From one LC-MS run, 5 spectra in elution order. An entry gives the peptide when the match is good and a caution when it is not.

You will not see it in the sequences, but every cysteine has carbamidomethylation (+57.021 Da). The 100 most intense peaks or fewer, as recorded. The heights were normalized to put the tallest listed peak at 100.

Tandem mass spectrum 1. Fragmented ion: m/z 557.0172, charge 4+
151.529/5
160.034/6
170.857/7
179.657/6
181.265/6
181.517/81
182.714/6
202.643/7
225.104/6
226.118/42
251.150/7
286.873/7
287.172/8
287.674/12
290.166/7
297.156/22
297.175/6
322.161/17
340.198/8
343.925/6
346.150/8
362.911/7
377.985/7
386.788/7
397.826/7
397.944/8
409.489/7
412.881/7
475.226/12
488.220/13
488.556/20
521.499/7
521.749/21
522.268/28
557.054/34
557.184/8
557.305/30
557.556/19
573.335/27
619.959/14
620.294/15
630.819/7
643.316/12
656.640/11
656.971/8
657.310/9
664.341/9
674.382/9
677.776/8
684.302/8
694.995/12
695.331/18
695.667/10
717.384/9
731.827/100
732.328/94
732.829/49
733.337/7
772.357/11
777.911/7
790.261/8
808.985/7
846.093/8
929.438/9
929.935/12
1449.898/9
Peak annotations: y14^2 731.827; y14^2 M+1 732.328; y14^2 M+2 732.829; internal PAG 226.118; internal PQPQA 522.268; internal APQ 297.156; y14^3 M+1 488.556; y20^3 M+1 695.331; y7^2 322.161; y18^3 M+1 620.294; y18^3 619.959; y14^3 488.220; y20^3 694.995; y7 643.316; y18^2 M+1 929.935; y5 475.226; y8 772.357; y20^3 M+2 695.667; y18^2 929.438; b7 664.341; y20^4 521.499; y14^2 M+3 733.337
Candidate sequences: {"AAPQPQAVPGFHHDEPAGEGGR": "good, 90%"}
Explained intensity: 52%
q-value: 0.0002
Measured neutral mass: 2224.040 Da

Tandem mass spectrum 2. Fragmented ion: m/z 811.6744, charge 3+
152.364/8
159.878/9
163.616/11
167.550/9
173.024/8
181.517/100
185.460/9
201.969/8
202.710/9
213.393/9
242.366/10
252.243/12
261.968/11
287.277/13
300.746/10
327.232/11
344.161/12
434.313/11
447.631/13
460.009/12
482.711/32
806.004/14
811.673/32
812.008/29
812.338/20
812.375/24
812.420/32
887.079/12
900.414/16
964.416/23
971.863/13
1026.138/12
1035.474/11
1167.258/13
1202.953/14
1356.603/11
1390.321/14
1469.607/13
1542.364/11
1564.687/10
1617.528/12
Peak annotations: parent^3 811.673; y8^2 482.711; parent^3 M+1 812.008; y8 964.416; parent^3 M+2 812.338; y8-CH4SO 900.414; parent-NH3^3 806.004; b12 1469.607
Candidate sequences: {"CQDEVKDQFGFDPSQSDQM[+15.9949]R": "tentative, 60%", "another sequence or form": "tentative, 40%"}
Measured neutral mass: 2432.001 Da

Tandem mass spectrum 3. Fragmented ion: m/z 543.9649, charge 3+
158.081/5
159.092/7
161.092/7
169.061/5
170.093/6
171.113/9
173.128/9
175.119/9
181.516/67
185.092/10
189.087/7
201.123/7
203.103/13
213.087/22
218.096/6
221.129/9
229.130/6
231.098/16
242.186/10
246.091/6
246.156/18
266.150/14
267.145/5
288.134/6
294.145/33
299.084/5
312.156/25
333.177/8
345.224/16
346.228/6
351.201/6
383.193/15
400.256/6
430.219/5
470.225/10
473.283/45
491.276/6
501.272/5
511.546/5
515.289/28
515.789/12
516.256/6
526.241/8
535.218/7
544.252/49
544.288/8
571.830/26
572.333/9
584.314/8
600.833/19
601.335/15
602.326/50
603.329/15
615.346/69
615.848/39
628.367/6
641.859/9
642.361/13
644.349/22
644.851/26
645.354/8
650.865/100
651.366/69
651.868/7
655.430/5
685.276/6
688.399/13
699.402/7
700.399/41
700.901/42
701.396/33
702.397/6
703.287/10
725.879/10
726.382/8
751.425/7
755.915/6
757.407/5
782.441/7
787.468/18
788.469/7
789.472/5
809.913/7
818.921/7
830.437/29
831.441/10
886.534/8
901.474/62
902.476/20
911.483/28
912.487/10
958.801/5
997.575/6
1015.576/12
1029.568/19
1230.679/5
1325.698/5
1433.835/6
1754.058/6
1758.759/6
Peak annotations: y12^2 650.865; y11^2 615.346; y12^2 M+1 651.366; y8 901.474; y5 602.326; y4 473.283; y13^2 M+1 700.901; y13^2 700.399; y11^2 M+1 615.848; y13^2 M+2 701.396; y7 830.437; y9^2 515.289; b9-H2O 911.483; y10^2 571.830; b3-H2O 312.156; b2-H2O 213.087; y8 M+1 902.476; y9 1029.568; y2 246.156; y3 345.224; b2 231.098; b4-H2O 383.193; y5 M+1 603.329; y12-H2O^2 M+1 642.361; a2 203.103; y9^2 M+1 515.789; b5-H2O 470.225; internal LK 242.186; b9-H2O M+1 912.487; y7 M+1 831.441; y1 175.119; y10^2 M+1 572.333; internal TV-CO 173.128; internal VA 171.113; y12-H2O^2 641.859; y5-H2O 584.314; b8-H2O 782.441; y12^2 M+2 651.868; internal TV 201.123; y6^2 351.201; y3 M+1 346.228; internal ASLK 400.256; y2-NH3 229.130
Candidate sequences: {"ETVASLKAEVEQVAR": "firm, 99%"}
Explained intensity: 63%
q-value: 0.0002
Measured neutral mass: 1628.873 Da

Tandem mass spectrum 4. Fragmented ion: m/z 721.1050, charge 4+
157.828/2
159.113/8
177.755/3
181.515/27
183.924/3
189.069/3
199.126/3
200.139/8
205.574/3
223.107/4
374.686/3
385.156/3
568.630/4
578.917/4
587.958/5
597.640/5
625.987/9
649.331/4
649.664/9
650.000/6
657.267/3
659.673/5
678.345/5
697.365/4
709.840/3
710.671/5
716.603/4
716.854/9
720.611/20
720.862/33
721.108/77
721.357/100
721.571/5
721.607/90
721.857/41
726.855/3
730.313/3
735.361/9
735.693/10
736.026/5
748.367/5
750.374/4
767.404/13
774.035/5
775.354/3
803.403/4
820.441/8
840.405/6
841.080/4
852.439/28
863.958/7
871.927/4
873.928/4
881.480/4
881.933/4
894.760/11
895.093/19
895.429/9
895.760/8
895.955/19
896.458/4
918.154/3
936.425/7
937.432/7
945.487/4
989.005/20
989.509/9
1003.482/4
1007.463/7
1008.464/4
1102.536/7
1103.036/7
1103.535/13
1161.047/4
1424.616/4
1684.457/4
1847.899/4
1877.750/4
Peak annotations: parent^4 M+1 721.357; parent^4 M+2 721.607; parent^4 721.108; parent^4 M+3 721.857; y23^3 M+1 895.093; y19^2 M+2 1103.535; y23^3 894.760; y19^3 M+1 735.693; y23^3 M+2 895.429; y19^3 735.361; parent-NH3^4 716.854; b17^3 M+1 649.664; y23^3 M+3 895.760; b2 200.139; y8 936.425; y19^2 M+1 1103.036; y19^2 1102.536; y9 1007.463; y8 M+1 937.432; b17^3 M+2 650.000; y22^3 840.405; y6 748.367; y19^3 M+2 736.026; b6 678.345; b15^3 587.958; y17^2 1003.482; parent-H2O^4 716.603; b17^3 649.331; y9 M+1 1008.464; y6^2 374.686
Candidate sequences: {"AKYSIDPTTYHFVTHLAMGPESCKK": "good, 90%"}
Explained intensity: 59%
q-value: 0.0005
Measured neutral mass: 2880.391 Da

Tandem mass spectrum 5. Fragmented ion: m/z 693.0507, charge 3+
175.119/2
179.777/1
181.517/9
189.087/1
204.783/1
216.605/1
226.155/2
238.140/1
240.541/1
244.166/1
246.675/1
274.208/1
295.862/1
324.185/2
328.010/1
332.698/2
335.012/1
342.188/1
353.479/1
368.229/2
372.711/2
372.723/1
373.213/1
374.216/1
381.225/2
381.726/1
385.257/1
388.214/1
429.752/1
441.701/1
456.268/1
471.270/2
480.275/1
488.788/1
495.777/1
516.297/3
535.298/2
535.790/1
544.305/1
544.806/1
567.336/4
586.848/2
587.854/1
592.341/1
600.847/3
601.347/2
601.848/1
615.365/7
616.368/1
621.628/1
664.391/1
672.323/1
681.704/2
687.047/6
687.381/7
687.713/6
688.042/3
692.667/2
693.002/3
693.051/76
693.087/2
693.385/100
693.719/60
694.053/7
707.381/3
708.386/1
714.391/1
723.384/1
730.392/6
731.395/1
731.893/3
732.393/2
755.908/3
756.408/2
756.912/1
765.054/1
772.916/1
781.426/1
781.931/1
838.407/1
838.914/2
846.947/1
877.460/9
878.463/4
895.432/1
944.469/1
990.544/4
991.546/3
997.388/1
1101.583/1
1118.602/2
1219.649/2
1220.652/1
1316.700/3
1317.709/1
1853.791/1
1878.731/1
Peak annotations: parent^3 M+1 693.385; parent^3 693.051; parent^3 M+2 693.719; y7 877.460; y5 615.365; parent^3 M+3 694.053; parent-H2O^3 M+1 687.381; parent-H2O^3 687.047; parent-H2O^3 M+2 687.713; y6 730.392; y7 M+1 878.463; y8 990.544; b5 567.336; parent-H2O^3 M+3 688.042; y11 1316.700; b13^2 731.893; y8 M+1 991.546; y4 516.297; y13^2 755.908; b11^2 600.847; y12^2 707.381; b9-H2O^2 471.270; y9 1118.602; b13^2 M+1 732.393; b6^2 332.698; b6-NH3^2 324.185; b7^2 381.225; internal PK 226.155; b7-NH3^2 372.711; y1 175.119; b11^2 M+1 601.347; y13^2 M+1 756.408; y10 1219.649; y3-NH3 368.229; b10-H2O^2 535.298; y11 M+1 1317.709; y3 385.257; b3 342.188; b14^2 M+1 781.931; b8^2 429.752; y5 M+1 616.368; y10 M+1 1220.652; y6 M+1 731.395; y9-NH3 1101.583; b14^2 781.426; y8^2 495.777; b15^2 846.947; b9^2 480.275; b10-NH3^2 535.790; b11^2 M+2 601.848; b10^2 544.305; y13^2 M+2 756.912; b6 664.391; b14-NH3^2 772.916; b7^2 M+1 381.726; b7-NH3^2 M+1 373.213; b13-NH3^2 723.384
Candidate sequences: {"QGRPKPPPTQLFDVMPIR": "firm, 99%"}
Explained intensity: 88%
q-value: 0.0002
Measured neutral mass: 2076.130 Da

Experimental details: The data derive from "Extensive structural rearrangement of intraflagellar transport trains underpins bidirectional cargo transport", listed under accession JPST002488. Material from Chlamydomonas reinhardtii was analysed. Sample conditions: strain: CC-4422 (dhc1b-3, mt+); genotype: dhc1b-3 temperature-sensitive dynein-2 heavy chain mutant; material: cilia; treatment: 34 °C for 10 hours, in situ DSSO cross-linking; medium: Tris-acetate-phosphate (TAP); extract: DSSO cross-linked peptides, size exclusion chromatography fraction; fraction: SEC C4. Peptides were produced with trypsin as the protease. The mass spectrometer used for acquisition was Orbitrap Eclipse.